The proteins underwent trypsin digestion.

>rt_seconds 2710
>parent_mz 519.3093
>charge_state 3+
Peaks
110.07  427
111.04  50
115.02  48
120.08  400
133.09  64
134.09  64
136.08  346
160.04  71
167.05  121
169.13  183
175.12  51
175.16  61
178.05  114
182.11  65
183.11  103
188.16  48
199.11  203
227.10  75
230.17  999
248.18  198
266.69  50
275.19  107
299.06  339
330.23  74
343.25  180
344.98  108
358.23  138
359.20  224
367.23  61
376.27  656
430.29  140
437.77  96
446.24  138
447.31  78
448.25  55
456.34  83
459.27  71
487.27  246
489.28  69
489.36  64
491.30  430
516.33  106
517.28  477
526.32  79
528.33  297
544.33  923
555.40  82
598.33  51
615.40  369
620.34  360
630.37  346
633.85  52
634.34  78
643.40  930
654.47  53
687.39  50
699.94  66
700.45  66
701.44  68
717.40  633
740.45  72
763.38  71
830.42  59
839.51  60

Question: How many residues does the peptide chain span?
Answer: 10 amino acid residues.

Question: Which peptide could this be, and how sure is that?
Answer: [TMT6plex]-ISNVPVPEDK[TMT6plex]
Confidence in the match: 99%
Competing matches: none

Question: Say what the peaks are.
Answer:
- 230.17: tag ion
- 343.25: b1
- 359.20: y4^2+
- 376.27: y1
- 430.29: b2
- 491.30: y2
- 516.33: a3
- 526.32: b3-18
- 544.33: b3
- 598.33: y9-18^2+
- 615.40: a4
- 620.34: y3
- 643.40: b4
- 717.40: y4
- 740.45: b5
- 839.51: b6

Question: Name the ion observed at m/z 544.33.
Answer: m/z 544.33 is labelled b3, which refers to the first 3 residues (ISN), charge 1+.

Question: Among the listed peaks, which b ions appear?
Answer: b1, b2, b3, b4, b5 and b6.

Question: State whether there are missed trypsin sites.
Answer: Missed sites: 0.

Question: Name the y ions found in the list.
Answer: y1, y2, y3 and y4.